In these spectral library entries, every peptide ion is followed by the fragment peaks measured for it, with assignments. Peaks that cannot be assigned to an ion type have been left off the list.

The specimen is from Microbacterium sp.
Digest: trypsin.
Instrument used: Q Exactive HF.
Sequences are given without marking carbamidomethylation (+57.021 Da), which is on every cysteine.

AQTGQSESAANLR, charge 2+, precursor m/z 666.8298
* 101.072 -> 18 [imm Q]
* 175.119 -> 9 [y1]
* 183.077 -> 47 [b2-NH3]
* 200.103 -> 88 [b2]
* 230.112 -> 4 [QT internal]
* 283.140 -> 5 [b3-H2O]
* 287.135 -> 16 [QTG internal]
* 301.152 -> 14 [b3]
* 340.163 -> 7 [b4-H2O]
* 358.170 -> 6 [b4]
* 402.245 -> 7 [y3]
* 473.282 -> 5 [y4]
* 544.318 -> 15 [y5]
* 631.353 -> 45 [y6]
* 760.398 -> 32 [y7]
* 847.427 -> 95 [y8]
* 975.487 -> 18 [y9]
* 1032.510 -> 61 [y10]
* 1115.553 -> 5 [y11-H2O]
* 1133.554 -> 100 [y11]
Estimated confidence: high, 99%